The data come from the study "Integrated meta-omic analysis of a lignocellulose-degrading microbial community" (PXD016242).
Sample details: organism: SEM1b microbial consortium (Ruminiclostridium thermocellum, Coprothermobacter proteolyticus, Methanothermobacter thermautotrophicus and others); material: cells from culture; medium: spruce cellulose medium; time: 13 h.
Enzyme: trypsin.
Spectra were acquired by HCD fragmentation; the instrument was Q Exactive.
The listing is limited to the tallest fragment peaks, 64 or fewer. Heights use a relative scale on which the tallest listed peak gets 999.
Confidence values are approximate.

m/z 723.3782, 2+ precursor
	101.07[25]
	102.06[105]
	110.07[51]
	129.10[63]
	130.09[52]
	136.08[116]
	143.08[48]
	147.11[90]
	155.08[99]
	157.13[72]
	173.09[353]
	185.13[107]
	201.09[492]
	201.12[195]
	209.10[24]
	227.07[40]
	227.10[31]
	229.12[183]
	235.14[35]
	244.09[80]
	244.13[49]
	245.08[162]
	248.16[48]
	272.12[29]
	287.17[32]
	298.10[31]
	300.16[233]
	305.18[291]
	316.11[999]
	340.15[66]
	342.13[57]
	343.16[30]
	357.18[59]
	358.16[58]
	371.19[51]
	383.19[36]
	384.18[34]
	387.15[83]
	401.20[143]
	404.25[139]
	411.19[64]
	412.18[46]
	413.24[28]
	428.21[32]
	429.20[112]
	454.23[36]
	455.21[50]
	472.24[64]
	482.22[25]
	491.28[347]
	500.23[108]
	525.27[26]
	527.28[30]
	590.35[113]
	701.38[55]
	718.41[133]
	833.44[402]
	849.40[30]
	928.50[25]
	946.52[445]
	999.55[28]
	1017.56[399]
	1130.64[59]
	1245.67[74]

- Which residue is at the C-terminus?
  Lysine (K)

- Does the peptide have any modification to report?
  No, there is none to report.

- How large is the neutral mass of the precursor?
  With 1.00728 as the proton mass, (m/z − 1.00728) × 2 = 1444.742 Da.

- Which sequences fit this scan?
  AEDLALDQVSVGTK
ID confidence: secure

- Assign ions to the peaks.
  147.11	y1
248.16	y2
305.18	y3
404.25	y4
491.28	y5
590.35	y6
718.41	y7
833.44	y8
946.52	y9
1017.56	y10
1130.64	y11
1245.67	y12
201.09	b2
316.11	b3
429.20	b4
500.23	b5
129.10	y1-H2O
130.09	y1-NH3
287.17	y3-H2O
701.38	y7-NH3
928.50	y9-H2O
999.55	y10-H2O
298.10	b3-H2O
411.19	b4-H2O
482.22	b5-H2O
173.09	a2
401.20	a4
472.24	a5
157.13	int LA-CO
185.13	int LA
201.12	int DL-CO
227.07	int ED-H2O
229.12	int DL
244.09	int DQ
244.13	int SVG
245.08	int ED
300.16	int DLA
340.15	int EDL-H2O
343.16	int DQV
357.18	int LDQ
358.16	int EDL
413.24	int DLAL
428.21	int ALDQ
101.07	immonium Q
102.06	immonium E

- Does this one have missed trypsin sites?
  There are none.

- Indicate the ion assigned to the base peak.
  Peak at m/z 316.11, assigned b3: the first 3 residues (AED), charge 1+.

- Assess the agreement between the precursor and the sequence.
  That is an error of +0.6 ppm, since the calculated m/z is 723.3777.